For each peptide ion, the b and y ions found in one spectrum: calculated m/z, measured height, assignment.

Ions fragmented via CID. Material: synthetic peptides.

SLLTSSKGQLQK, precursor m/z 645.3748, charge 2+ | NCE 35
[201.123,14][b2]  [275.171,6][y2]  [314.207,10][b3]  [351.219,1][y6²⁺]  [359.211,1][b7²⁺]  [388.255,11][y3]  [394.735,3][y7²⁺]  [415.255,10][b4]
[438.251,10][y8²⁺]  [451.751,1][b9²⁺]  [488.775,51][y9²⁺]  [502.287,2][b5]  [508.293,2][b10²⁺]  [516.314,4][y4]  [545.317,100][y10²⁺]  [572.322,2][b11²⁺]
[573.336,51][y5]  [589.319,5][b6]  [601.859,10][y11²⁺]  [701.430,18][y6]  [717.414,3][b7]  [774.436,4][b8]  [788.462,33][y7]  [875.495,59][y8]
[902.494,13][b9]  [976.542,62][y9]  [1015.578,13][b10]  [1089.626,19][y10]  [1143.637,13][b11]  [1202.710,1][y11]

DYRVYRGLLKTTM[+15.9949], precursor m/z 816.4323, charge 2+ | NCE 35
[267.101,1][y2]  [279.098,1][b2]  [368.149,1][y3]  [390.220,1][y7²⁺]  [427.219,1][b6²⁺]  [435.199,1][b3]  [468.271,1][y8²⁺]  [496.244,1][y4]
[512.272,1][b8²⁺]  [534.267,1][b4]  [599.337,1][y10²⁺]  [609.328,1][y5]  [632.862,4][b10²⁺]  [677.387,1][y11²⁺]  [683.385,1][b11²⁺]  [697.330,1][b5]
[722.412,1][y6]  [733.909,3][b12²⁺]  [758.919,100][y12²⁺]  [779.433,2][y7]  [853.432,1][b6]  [910.453,1][b7]  [935.534,1][y8]  [1023.537,1][b8]
[1098.598,1][y9]  [1136.621,1][b9]  [1197.666,1][y10]  [1264.716,1][b10]  [1353.767,1][y11]  [1365.764,1][b11]  [1466.811,1][b12]

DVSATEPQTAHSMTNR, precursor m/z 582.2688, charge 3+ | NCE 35
[175.119,1][y1]  [215.103,6][b2]  [261.129,1][y4²⁺]  [289.162,1][y2]  [302.135,1][b3]  [373.172,2][b4]  [373.174,2][y6²⁺]  [390.210,2][y3]
[408.693,1][y7²⁺]  [459.217,1][y8²⁺]  [474.219,3][b5]  [521.250,1][y4]  [523.246,1][y9²⁺]  [571.772,22][y10²⁺]  [603.262,3][b6]  [608.282,1][y5]
[612.778,1][b12²⁺]  [636.294,9][y11²⁺]  [678.298,1][b13²⁺]  [686.817,19][y12²⁺]  [700.315,1][b7]  [722.336,11][y13²⁺]  [745.341,1][y6]  [765.852,100][y14²⁺]
[815.386,1][y15²⁺]  [816.378,1][y7]  [828.373,1][b8]  [917.426,1][y8]  [1000.458,1][b10]

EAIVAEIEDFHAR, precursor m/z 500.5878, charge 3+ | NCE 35
[175.119,1][y1]  [192.111,1][y3²⁺]  [201.087,1][b2]  [246.156,1][y2]  [265.645,1][y4²⁺]  [314.171,1][b3]  [323.159,2][y5²⁺]  [383.215,1][y3]
[413.239,1][b4]  [444.222,21][y7²⁺]  [484.277,1][b5]  [508.743,8][y8²⁺]  [530.283,1][y4]  [544.262,100][y9²⁺]  [593.796,35][y10²⁺]  [613.319,1][b6]
[627.804,1][b11²⁺]  [645.310,1][y5]  [650.338,6][y11²⁺]  [685.857,1][y12²⁺]  [726.403,1][b7]  [774.353,1][y6]  [855.446,1][b8]  [887.437,1][y7]
[970.473,1][b9]  [1016.480,1][y8]  [1087.517,1][y9]  [1117.541,1][b10]

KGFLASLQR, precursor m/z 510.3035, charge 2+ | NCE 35
[175.119,6][y1]  [186.124,4][b2]  [252.150,1][y4²⁺]  [259.160,1][b5²⁺]  [303.178,4][y2]  [333.192,5][b3]  [344.211,1][y6²⁺]  [359.218,1][b7²⁺]
[416.262,7][y3]  [423.248,1][b8²⁺]  [446.256,17][y8²⁺]  [446.276,17][b4]  [503.294,38][y4]  [517.313,6][b5]  [574.331,69][y5]  [604.345,2][b6]
[687.415,41][y6]  [717.429,4][b7]  [834.483,29][y7]  [845.488,7][b8]  [891.505,100][y8]

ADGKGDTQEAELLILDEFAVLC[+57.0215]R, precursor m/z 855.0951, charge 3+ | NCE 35
[244.093,1][b3]  [323.146,1][b7²⁺]  [335.150,11][y2]  [372.188,1][b4]  [383.207,1][y6²⁺]  [387.175,1][b8²⁺]  [429.209,2][b5]  [448.234,22][y3]
[487.215,1][b10²⁺]  [505.242,1][y8²⁺]  [544.236,9][b6]  [547.302,26][y4]  [561.784,2][y9²⁺]  [608.278,6][b12²⁺]  [618.326,12][y10²⁺]  [618.339,12][y5]
[645.284,4][b7]  [664.820,6][b13²⁺]  [674.868,2][y11²⁺]  [721.362,12][b14²⁺]  [731.410,100][y12²⁺]  [765.408,21][y6]  [773.342,7][b8]  [777.904,12][b15²⁺]
[795.932,4][y13²⁺]  [831.450,7][y14²⁺]  [835.418,10][b16²⁺]  [894.450,7][y7]  [899.939,7][b17²⁺]  [902.385,10][b9]  [960.001,4][y16²⁺]  [973.422,17][b10]
[973.473,17][b18²⁺]  [1008.992,38][b19²⁺]  [1009.477,38][y8]  [1010.525,15][y17²⁺]  [1058.526,45][b20²⁺]  [1068.038,2][y18²⁺]  [1102.465,4][b11]  [1115.068,32][b21²⁺]
[1122.561,9][y9]  [1160.596,21][y20²⁺]  [1189.107,1][y21²⁺]  [1195.083,6][b22²⁺]  [1215.549,3][b12]  [1235.645,3][y10]  [1246.620,1][y22²⁺]  [1328.633,2][b13]
[1348.729,1][y11]  [1441.717,3][b14]  [1461.813,1][y12]  [1554.801,1][b15]  [1590.856,1][y13]  [1798.870,1][b17]

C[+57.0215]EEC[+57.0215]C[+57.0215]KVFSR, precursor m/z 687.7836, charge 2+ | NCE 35
[262.151,30][y2]  [290.081,20][b2]  [318.695,1][y5²⁺]  [398.710,2][y6²⁺]  [409.219,100][y3]  [419.123,32][b3]  [434.143,1][b6²⁺]  [478.726,17][y7²⁺]
[483.678,1][b7²⁺]  [508.288,68][y4]  [543.247,59][y8²⁺]  [557.212,2][b8²⁺]  [579.154,11][b4]  [600.728,1][b9²⁺]  [607.768,17][y9²⁺]  [636.383,30][y5]
[739.184,7][b5]  [796.413,45][y6]  [867.279,15][b6]  [956.444,65][y7]  [966.348,41][b7]  [1085.487,64][y8]  [1113.416,17][b8]  [1200.448,7][b9]
[1214.529,2][y9]

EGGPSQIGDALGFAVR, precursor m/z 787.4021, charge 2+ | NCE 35
[244.093,1][b3]  [274.187,3][y2]  [341.146,1][b4]  [345.224,13][y3]  [428.178,1][b5]  [453.246,1][y9²⁺]  [492.293,9][y4]  [549.314,41][y5]
[556.236,4][b6]  [573.817,1][y11²⁺]  [617.333,1][y12²⁺]  [662.398,16][y6]  [665.859,19][y13²⁺]  [669.320,13][b7]  [694.370,18][y14²⁺]  [722.881,2][y15²⁺]
[726.342,3][b8]  [733.436,16][y7]  [841.369,4][b9]  [848.462,11][y8]  [905.484,100][y9]  [912.406,3][b10]  [1018.568,47][y10]  [1025.490,9][b11]
[1082.511,2][b12]  [1146.627,7][y11]  [1229.580,6][b13]  [1233.659,2][y12]  [1300.617,2][b14]  [1330.711,1][y13]  [1387.733,1][y14]  [1399.685,4][b15]
[1444.754,1][y15]

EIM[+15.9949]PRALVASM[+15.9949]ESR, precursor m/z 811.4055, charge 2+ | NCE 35
[243.134,3][b2]  [262.151,35][y2]  [390.169,4][b3]  [391.194,5][y3]  [398.187,10][y7²⁺]  [414.226,6][b7²⁺]  [487.222,13][b4]  [490.247,6][y9²⁺]
[499.279,7][b9²⁺]  [538.229,17][y4]  [542.795,3][b10²⁺]  [568.298,40][y10²⁺]  [616.824,38][y11²⁺]  [625.261,72][y5]  [643.323,10][b5]  [690.342,23][y12²⁺]
[696.298,45][y6]  [724.350,25][b13²⁺]  [746.884,100][y13²⁺]  [795.367,28][y7]  [908.451,12][y8]  [926.513,15][b8]  [979.488,18][y9]  [997.550,18][b9]
[1084.582,5][b10]  [1135.589,9][y10]  [1231.617,30][b11]  [1232.642,48][y11]  [1360.660,25][b12]  [1379.677,3][y12]  [1447.692,18][b13]  [1492.761,3][y13]

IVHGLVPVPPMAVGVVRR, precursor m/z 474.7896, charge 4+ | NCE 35
[144.101,1][y3³⁺]  [166.114,1][y2²⁺]  [175.119,2][y1]  [177.124,1][y4³⁺]  [196.131,1][y5³⁺]  [204.124,1][b4²⁺]  [213.160,1][b2]  [229.154,1][y6³⁺]
[252.833,1][y7³⁺]  [265.182,1][y4²⁺]  [296.513,8][y8³⁺]  [310.200,7][b6²⁺]  [328.864,2][y9³⁺]  [331.220,1][y2]  [343.227,2][y6²⁺]  [350.219,1][b3]
[358.726,39][b7²⁺]  [361.215,100][y10³⁺]  [378.746,1][y7²⁺]  [394.238,17][y11³⁺]  [407.240,2][b4]  [408.261,55][b8²⁺]  [426.589,58][y12³⁺]  [430.288,2][y3]
[456.787,17][b9²⁺]  [459.611,3][y13³⁺]  [492.792,16][y9²⁺]  [497.306,1][y14³⁺]  [505.313,1][b10²⁺]  [516.313,1][y15³⁺]  [520.324,2][b5]  [529.357,1][y4]
[541.319,73][y10²⁺]  [562.000,3][y16³⁺]  [570.834,1][b11²⁺]  [574.680,1][b17³⁺]  [586.378,1][y5]  [590.853,1][y11²⁺]  [606.352,2][b12²⁺]  [619.393,17][b6]
[639.379,26][y12²⁺]  [655.886,1][b13²⁺]  [684.397,1][b14²⁺]  [685.447,1][y6]  [716.445,1][b7]  [745.455,1][y14²⁺]  [756.484,1][y7]  [783.465,1][b16²⁺]
[815.514,17][b8]  [887.524,1][y8]  [984.577,1][y9]  [1081.630,1][y10]

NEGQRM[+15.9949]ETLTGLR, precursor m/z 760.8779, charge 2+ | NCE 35
[244.093,9][b2]  [288.203,4][y2]  [301.114,4][b3]  [330.706,1][y6²⁺]  [345.224,8][y3]  [366.658,3][b6²⁺]  [395.227,7][y7²⁺]  [429.173,21][b4]
[431.180,10][b7²⁺]  [446.272,19][y4]  [538.245,4][b9²⁺]  [546.795,5][y9²⁺]  [559.356,6][y5]  [585.274,16][b5]  [610.824,9][y10²⁺]  [617.280,10][b11²⁺]
[639.335,100][y11²⁺]  [660.404,42][y6]  [732.309,33][b6]  [789.446,8][y7]  [861.352,13][b7]  [936.482,14][y8]  [962.400,6][b8]  [1075.484,9][b9]
[1092.583,1][y9]  [1176.531,7][b10]  [1233.553,1][b11]  [1277.663,2][y11]  [1346.637,16][b12]

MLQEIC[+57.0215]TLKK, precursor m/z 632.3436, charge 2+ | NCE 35
[245.132,15][b2]  [275.208,12][y2]  [325.189,1][y5²⁺]  [373.190,24][b3]  [388.292,8][y3]  [446.252,2][y7²⁺]  [489.340,20][y4]  [502.233,61][b4]
[510.281,67][y8²⁺]  [559.291,7][b9²⁺]  [566.823,62][y9²⁺]  [615.317,51][b5]  [649.370,66][y5]  [762.454,72][y6]  [775.348,7][b6]  [876.395,6][b7]
[891.497,100][y7]  [989.479,24][b8]  [1019.555,88][y8]  [1117.574,7][b9]  [1132.639,11][y9]

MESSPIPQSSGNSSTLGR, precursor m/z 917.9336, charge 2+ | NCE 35
[261.090,1][b2]  [345.224,1][y3]  [348.122,1][b3]  [435.154,1][b4]  [446.272,1][y4]  [532.207,1][b5]  [533.304,1][y5]  [547.265,1][y11²⁺]
[595.792,11][y12²⁺]  [620.336,2][y6]  [645.291,10][b6]  [652.334,1][y13²⁺]  [700.860,9][y14²⁺]  [734.379,1][y7]  [742.344,1][b7]  [744.376,6][y15²⁺]
[787.892,4][y16²⁺]  [791.401,4][y8]  [852.413,1][y17²⁺]  [870.403,3][b8]  [878.433,4][y9]  [957.435,1][b9]  [965.465,8][y10]  [1044.467,2][b10]
[1093.523,1][y11]  [1101.488,1][b11]  [1190.576,100][y12]  [1215.531,1][b12]  [1302.563,1][b13]  [1303.660,1][y13]  [1389.595,1][b14]  [1400.713,8][y14]
[1487.745,1][y15]  [1490.643,1][b15]  [1574.777,1][y16]  [1603.727,2][b16]  [1660.748,1][b17]  [1703.819,1][y17]

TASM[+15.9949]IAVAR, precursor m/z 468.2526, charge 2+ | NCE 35
[173.092,16][b2]  [175.119,8][y1]  [246.156,24][y2]  [260.124,3][b3]  [265.176,1][y5²⁺]  [338.694,3][y6²⁺]  [345.224,17][y3]  [382.210,100][y7²⁺]
[407.159,7][b4]  [416.262,41][y4]  [417.729,13][y8²⁺]  [520.244,12][b5]  [529.346,26][y5]  [591.281,6][b6]  [676.381,8][y6]  [690.349,8][b7]
[761.386,5][b8]  [763.413,50][y7]  [834.450,1][y8]